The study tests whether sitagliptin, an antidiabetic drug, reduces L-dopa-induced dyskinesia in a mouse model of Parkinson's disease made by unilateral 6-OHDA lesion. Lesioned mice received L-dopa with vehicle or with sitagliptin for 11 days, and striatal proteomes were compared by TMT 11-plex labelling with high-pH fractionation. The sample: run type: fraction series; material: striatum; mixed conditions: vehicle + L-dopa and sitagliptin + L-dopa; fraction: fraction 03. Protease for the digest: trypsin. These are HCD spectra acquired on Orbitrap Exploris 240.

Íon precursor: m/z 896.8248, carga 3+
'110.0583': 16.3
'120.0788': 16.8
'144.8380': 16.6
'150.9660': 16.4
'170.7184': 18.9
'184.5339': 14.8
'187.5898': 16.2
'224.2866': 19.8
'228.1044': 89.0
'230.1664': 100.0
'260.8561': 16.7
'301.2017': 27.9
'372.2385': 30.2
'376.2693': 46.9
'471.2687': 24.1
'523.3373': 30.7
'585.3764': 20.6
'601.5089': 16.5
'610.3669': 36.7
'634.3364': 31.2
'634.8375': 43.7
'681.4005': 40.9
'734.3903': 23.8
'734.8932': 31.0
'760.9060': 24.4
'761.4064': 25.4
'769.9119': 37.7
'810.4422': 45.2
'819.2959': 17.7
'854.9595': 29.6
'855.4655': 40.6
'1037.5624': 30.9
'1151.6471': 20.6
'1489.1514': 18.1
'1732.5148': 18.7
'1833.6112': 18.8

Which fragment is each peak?
immonium F at 120.0788, whole tag at 230.1664, b1+ at 301.2017, b2+ at 372.2385, y1+ at 376.2693, y2+ at 523.3373, y3+ at 610.3669, b10++ at 634.3364, b10++ isotope at 634.8375, y4+ at 681.4005, b12++ at 734.3903, b12++ isotope at 734.8932, b13-H2O++ at 760.9060, b13-H2O++ isotope at 761.4064, b13++ at 769.9119, y5+ at 810.4422, b15++ at 854.9595, b15++ isotope at 855.4655, y8+ at 1037.5624

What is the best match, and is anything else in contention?
1) [TMT6plex]-AAPLSRDPTEVTAIGAVEASFK[TMT6plex] 99%

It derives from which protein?
Pyruvate kinase PKLR (Pklr, P53657), residues 444 to 465.

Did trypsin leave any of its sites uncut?
After R6; 1 in total.

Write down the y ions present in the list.
y1, y2, y3, y4, y5 and y8.